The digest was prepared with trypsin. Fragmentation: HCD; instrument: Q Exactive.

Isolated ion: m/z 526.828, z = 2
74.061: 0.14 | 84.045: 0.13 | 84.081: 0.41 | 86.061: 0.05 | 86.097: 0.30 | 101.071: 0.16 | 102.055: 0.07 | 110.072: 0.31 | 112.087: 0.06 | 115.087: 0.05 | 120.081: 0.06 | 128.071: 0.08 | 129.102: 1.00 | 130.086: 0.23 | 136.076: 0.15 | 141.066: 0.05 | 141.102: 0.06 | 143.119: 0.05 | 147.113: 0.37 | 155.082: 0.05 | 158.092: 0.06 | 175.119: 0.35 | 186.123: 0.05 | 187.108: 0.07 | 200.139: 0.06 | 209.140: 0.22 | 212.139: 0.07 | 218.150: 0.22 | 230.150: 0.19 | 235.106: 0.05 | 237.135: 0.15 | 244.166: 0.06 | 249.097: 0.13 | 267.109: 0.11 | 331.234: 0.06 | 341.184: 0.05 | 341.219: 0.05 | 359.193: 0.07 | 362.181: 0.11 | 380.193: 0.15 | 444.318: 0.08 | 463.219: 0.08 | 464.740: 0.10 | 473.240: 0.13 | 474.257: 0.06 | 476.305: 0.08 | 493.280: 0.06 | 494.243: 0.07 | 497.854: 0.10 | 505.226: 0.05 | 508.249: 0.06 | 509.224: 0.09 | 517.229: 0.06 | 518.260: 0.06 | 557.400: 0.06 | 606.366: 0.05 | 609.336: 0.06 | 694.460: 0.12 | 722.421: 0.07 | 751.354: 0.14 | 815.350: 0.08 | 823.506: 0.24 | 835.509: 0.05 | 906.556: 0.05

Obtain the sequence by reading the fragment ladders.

Since the precursor at m/z 526.828 has charge 2+, its neutral mass is 1051.641 Da.

y ions in order from the C-terminus, measured from water plus a proton (19.018):
y1 147.113: +128.095 = K
y2 218.150: +71.037 = A
y3 331.234: +113.084 = L/I
y4 444.318: +113.084 = L/I
y5 557.400: +113.082 = L/I
y6 694.460: +137.060 = H
y7 823.506: +129.046 = E
From the last y ion to the intact peptide (MH+): 229.14 = a gap that could be K + T

b-ion ladder, read starting at the N-terminus, from a single proton (1.007):
b2 230.150: +229.143 = a gap that could be K + T
b3 359.193: +129.043 = E
b5 609.336: +250.143 = a gap that could be H + L/I
b6 722.421: +113.085 = L/I
b7 835.509: +113.088 = L/I
What remains between the final b ion and the whole peptide (MH+, less water)? 199.13 = a gap that could be A + K

The steps fix [229.143 Da]EHLLLAK, where a mass stands for residues that they leave open. I and L are not distinguished.

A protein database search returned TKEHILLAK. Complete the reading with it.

Gap 229.143 -> TK (229.143)
Total: 1051.639 Da calculated, 1051.641 Da from the precursor.

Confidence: secure, 99%
Peak assignments:
ion	m/z
y1	147.113
y2	218.150
y3	331.234
y4	444.318
y5	557.400
y6	694.460
y7	823.506
y8²⁺	476.305
b2	230.150
b3	359.193
b5	609.336
b6	722.421
b7	835.509
y1-H2O	129.102
y1-NH3	130.086
y2-H2O	200.139
b2-H2O	212.139
b3-H2O	341.184
a1	74.061
internal EHI-H2O	362.181
internal EHI	380.193
internal EHIL	493.280
E-H2O immonium	84.045
K-NH3 immonium	84.081
L/I immonium	86.097
E immonium	102.055
H immonium	110.072